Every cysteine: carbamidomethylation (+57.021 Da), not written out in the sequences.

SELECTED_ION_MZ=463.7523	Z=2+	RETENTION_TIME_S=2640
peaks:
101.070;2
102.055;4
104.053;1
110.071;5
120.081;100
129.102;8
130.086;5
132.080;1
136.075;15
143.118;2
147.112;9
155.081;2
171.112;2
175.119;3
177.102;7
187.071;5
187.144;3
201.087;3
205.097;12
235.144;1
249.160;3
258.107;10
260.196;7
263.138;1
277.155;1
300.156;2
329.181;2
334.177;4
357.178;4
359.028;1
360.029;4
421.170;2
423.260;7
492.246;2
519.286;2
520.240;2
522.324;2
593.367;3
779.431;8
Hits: {"FGEAVYIK": "confident"}
Chemical formula: C45H67N9O12 | Calculated monoisotopic mass: 925.4909 Da | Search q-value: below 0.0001 | Order not shown by the fragments: none
Peak annotations: 102.055 (E immonium) | 120.081 (F immonium) | 129.102 (y1-18) | 130.086 (y1-17) | 136.075 (Y immonium) | 143.118 (AV-28 internal) | 147.112 (y1) | 171.112 (AV internal) | 177.102 (a2) | 187.071 (GE internal) | 201.087 (EA internal) | 205.097 (b2) | 235.144 (VY-28 internal) | 249.160 (YI-28 internal) | 258.107 (GEA internal) | 260.196 (y2) | 263.138 (VY internal) | 277.155 (YI internal) | 300.156 (EAV internal) | 334.177 (AVY internal) | 357.178 (GEAV internal) | 423.260 (y3) | 522.324 (y4) | 593.367 (y5) | 779.431 (y7)

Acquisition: Peptides were produced with trypsin as the protease. Recorded on Q Exactive.